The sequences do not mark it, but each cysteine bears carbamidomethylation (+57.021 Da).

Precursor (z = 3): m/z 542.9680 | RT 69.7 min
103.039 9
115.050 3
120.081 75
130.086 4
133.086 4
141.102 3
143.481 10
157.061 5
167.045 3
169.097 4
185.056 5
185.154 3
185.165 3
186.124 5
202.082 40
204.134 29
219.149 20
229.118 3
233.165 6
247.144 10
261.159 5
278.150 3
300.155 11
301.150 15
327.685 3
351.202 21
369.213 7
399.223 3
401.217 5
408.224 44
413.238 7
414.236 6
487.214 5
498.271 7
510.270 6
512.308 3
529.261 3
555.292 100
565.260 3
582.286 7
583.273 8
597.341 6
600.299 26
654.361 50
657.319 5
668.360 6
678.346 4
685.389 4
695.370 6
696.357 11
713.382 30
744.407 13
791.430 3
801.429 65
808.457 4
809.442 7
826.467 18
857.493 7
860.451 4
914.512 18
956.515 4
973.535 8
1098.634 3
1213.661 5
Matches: no confident match
Precursor neutral mass: 1625.882 Da

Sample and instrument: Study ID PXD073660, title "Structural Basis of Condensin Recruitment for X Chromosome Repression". Sample source (organism): Caenorhabditis elegans. The study asks how the C. elegans dosage compensation condensin IDC is recruited to the X chromosomes and identifies SDC-3 as an adaptor binding the DPY-27 elbow. Purified recombinant condensin IDC subcomplexes and SDC-3 fragments were cross-linked with BS3 and analysed by cross-linking mass spectrometry to support cryo-EM structural modelling. Recombinant proteins cross-linked with 0.5 mM BS3, cross-linked bands excised from SDS-PAGE, in-gel trypsin digest; Vanquish Neo with 50 cm µPAC Neo column, 60 min gradient; Orbitrap Ascend DDA, stepped HCD. Recorded for this sample: treatment: BS3 cross-linking; dose: 0.5 mM BS3; extract: in-gel trypsin digest of cross-linked bands. Enzyme used for proteolysis: trypsin. Instrument: Orbitrap Ascend.